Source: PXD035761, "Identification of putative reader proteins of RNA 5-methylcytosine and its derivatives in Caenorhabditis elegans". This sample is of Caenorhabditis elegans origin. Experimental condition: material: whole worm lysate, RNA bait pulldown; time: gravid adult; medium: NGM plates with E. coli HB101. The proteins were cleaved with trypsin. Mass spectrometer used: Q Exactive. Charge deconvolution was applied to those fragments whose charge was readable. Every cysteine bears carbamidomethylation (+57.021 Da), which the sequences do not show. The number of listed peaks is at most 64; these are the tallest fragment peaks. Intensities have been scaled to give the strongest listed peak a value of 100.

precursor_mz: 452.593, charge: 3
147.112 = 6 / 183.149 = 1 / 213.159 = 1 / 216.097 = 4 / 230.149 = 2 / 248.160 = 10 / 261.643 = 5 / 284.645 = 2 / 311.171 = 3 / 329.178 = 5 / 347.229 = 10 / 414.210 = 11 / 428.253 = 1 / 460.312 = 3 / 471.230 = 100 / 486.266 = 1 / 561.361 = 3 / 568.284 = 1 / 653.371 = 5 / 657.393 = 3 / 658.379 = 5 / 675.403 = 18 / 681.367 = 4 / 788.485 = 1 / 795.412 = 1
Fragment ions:
  471.230 b5+
  675.403 y6+
  414.210 b4+
  347.229 y3+
  248.160 y2+
  147.112 y1+
  658.379 y6-NH3+
  653.371 a7+
  216.097 internal-NT
  681.367 b7+
  561.361 y5+
  657.393 y6-H2O+
  460.312 y4+
  284.645 b6++
  230.149 y2-H2O+
  788.485 y7+
  213.159 internal-IV
  428.253 internal-NTIV
  568.284 b6+
  795.412 b8+
Leading candidate: RAADGPINTIVTK
How sure: confident, 99%
Other candidates: none close
Chemical formula: C58H102N18O19
Monoisotopic mass: 1354.7569 Da
Bonds covered: 9 of 12
Protein match: Ribosomal L1 domain-containing protein (CELE_F53F4.11, Q20720)
Position in protein: 525-537
Organism: Caenorhabditis elegans
Observed mass: 1354.757 Da